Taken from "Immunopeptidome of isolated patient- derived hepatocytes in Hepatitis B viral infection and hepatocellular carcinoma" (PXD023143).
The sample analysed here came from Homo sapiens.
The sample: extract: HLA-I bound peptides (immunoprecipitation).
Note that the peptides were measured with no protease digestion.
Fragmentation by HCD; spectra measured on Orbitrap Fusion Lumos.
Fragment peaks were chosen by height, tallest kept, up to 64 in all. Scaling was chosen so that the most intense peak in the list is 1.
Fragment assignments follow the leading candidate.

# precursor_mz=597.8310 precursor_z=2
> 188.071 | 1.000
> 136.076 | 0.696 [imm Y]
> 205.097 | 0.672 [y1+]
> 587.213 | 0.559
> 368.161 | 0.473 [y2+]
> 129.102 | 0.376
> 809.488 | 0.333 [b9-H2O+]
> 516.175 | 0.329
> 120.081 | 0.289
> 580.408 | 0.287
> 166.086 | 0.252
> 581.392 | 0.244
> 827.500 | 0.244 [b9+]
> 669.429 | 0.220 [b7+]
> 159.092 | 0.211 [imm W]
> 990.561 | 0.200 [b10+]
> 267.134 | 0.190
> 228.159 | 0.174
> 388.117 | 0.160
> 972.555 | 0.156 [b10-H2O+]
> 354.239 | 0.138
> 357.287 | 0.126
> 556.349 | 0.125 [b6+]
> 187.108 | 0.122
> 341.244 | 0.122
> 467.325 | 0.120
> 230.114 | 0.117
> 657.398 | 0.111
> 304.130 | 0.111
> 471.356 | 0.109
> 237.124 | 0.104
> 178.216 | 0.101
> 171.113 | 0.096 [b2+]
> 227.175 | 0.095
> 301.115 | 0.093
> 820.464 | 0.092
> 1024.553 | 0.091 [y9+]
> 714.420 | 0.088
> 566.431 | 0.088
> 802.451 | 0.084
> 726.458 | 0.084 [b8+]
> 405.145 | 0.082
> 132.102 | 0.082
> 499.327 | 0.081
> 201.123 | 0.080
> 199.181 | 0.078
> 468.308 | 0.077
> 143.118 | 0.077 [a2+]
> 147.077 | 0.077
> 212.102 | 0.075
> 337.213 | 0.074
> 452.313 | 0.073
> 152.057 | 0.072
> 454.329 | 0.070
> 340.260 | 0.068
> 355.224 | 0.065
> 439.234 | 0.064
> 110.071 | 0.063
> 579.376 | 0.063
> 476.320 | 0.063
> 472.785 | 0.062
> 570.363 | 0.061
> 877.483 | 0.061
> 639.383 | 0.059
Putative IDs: {"VAKGSLIGTYW": "almost certain, 99%"}
Mods: none; Mass error: +2.5 ppm; Backbone bonds with an ion: 6 of 10; Source protein: Tectonin beta-propeller repeat-containing protein 2 (TECPR2, O15040); Residues: 1099-1109; Species: Homo sapiens; Observed mass: 1193.647 Da